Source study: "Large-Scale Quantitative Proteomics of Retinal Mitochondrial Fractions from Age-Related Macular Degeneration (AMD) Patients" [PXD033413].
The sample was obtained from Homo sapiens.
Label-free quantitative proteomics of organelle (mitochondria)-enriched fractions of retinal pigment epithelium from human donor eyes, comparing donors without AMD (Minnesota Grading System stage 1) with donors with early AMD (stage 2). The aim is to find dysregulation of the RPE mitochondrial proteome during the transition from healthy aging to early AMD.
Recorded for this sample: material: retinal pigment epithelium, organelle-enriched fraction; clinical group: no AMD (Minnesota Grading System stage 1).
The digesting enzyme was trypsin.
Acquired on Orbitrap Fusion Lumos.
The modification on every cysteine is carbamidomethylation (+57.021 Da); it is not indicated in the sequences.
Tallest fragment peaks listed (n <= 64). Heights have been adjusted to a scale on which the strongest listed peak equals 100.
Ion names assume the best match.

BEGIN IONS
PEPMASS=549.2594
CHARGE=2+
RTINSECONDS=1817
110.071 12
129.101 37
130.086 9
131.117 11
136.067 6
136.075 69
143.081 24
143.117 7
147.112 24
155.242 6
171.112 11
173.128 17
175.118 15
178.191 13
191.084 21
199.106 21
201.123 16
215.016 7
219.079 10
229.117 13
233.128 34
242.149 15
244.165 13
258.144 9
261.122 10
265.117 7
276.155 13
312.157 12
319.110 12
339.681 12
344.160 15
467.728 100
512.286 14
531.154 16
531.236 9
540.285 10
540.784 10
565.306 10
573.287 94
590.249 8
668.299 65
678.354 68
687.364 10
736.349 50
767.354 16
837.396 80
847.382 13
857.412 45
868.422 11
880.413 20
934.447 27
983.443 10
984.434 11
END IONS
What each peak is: 147.112 = y(1)+, 276.155 = y(2)+, 573.287 = y(5)+, 736.349 = y(6)+, 837.396 = y(7)+, 934.447 = y(8)+, 467.728 = y(8)++, 261.122 = b(2)+, 129.101 = y(1)-H2O+, 130.086 = y(1)-NH3+, 258.144 = y(2)-H2O+, 344.160 = b(3)-H2O+, 233.128 = a(2)+, 171.112 = PT-CO internal, 199.106 = PT internal, 265.117 = TY internal, 136.075 = Imm-Y
Peptide call: YPTYPEAEK (99%)
Modified residues: none | Chemical formula: C51H72N10O17 | Calculated monoisotopic mass: 1096.5077 Da | Cleavages seen: 6 of 8 | Protein match: Alpha-(1,6)-fucosyltransferase (FUT8, Q9BYC5) | Organism: Homo sapiens | Order taken from the database: P5-A7